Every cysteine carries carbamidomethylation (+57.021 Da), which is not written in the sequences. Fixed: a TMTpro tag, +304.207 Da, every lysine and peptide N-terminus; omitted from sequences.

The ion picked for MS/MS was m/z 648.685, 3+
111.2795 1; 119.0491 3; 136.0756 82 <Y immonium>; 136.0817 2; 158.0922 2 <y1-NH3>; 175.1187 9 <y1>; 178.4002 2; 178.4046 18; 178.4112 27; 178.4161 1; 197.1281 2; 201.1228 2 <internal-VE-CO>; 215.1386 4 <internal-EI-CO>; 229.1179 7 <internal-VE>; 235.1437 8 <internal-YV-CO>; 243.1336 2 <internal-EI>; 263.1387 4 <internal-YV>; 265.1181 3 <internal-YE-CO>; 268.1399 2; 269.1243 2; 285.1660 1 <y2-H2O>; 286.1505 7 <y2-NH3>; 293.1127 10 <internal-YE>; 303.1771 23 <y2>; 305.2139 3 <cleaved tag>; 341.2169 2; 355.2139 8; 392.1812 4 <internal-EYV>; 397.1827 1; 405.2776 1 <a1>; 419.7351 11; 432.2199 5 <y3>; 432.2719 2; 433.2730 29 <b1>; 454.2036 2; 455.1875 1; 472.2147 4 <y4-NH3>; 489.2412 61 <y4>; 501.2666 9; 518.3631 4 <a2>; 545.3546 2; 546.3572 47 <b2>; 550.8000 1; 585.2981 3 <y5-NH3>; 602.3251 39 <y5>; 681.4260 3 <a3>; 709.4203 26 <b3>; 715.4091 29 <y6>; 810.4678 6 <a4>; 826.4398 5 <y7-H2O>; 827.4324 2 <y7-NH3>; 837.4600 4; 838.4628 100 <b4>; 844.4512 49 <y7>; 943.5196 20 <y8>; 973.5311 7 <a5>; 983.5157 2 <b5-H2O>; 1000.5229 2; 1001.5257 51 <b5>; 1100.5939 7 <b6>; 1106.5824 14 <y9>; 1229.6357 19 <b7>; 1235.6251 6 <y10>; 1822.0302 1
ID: QIYEYVEILGEQR [very strong]
Formula: C82[13C]7H139N19[15N]2O27 | Calculated mass: 1943.0325 Da | Explained intensity: 87% | Backbone bonds with an ion: 12 of 12 | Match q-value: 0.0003 | Species: Homo sapiens | Measured neutral mass: 1943.033 Da | Order taken from the database: none

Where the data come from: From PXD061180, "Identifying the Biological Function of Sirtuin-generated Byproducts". Species of origin: Homo sapiens. Sample conditions: strain: HCT116; material: cell lysate; extract: soluble fraction after 48-58 °C heat gradient; multiplexed treatments: water control, O-acetyl-ADP-ribose, ADP-ribose, nicotinamide, NAD, AMP (1 mM each). Proteolytic enzyme: trypsin. Fragmentation was carried out by HCD, with Orbitrap Fusion Lumos as the instrument.